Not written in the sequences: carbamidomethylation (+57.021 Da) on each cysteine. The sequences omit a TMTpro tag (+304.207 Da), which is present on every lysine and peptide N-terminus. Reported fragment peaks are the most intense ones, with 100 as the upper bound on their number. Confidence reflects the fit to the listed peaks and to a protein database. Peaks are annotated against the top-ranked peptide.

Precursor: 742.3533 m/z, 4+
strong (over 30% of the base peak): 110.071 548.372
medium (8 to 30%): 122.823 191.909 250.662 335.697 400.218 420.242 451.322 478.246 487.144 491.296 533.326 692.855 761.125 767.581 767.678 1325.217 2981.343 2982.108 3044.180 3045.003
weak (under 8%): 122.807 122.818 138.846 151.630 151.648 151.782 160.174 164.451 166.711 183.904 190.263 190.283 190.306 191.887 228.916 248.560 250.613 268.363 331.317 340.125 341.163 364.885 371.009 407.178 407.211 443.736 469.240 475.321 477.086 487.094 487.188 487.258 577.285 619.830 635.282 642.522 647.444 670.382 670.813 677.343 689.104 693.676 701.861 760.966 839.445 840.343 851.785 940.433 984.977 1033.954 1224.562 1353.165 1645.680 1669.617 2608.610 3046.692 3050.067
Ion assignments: 110.071: imm. H | 335.697: b3++ | 400.218: b4++ | 420.242: b1 | 443.736: b5++ | 451.322: y1 | 478.246: b6-H3PO4++ | 533.326: b2 | 548.372: y2 | 635.282: b8-H3PO4++ | 647.444: y3 | 670.382: b3
Possible sequences:
1. DLHESS(ph)FS(ph)LSGSQIDDHVPK - likely, 65%
2. DLHESS(ph)FSLS(ph)GSQIDDHVPK - unlikely, 10%
3. DLHESS(ph)FSLSGS(ph)QIDDHVPK - unlikely, 10%
4. DLHES(ph)SFS(ph)LSGSQIDDHVPK - unlikely, 5%
Positional isomers that this scan does not fully resolve.
Protein match: Dihydropyrimidinase-related protein 5 (Dpysl5, Q9EQF6); Precursor neutral mass: 2965.384 Da

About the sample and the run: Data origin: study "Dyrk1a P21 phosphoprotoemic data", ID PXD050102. Derived from Mus musculus. Sample conditions: material: whole brain; time: postnatal day 21; extract: phosphopeptide immunoaffinity enrichment. For digestion, trypsin was used. MS instrument: Orbitrap Fusion | fragmentation: HCD.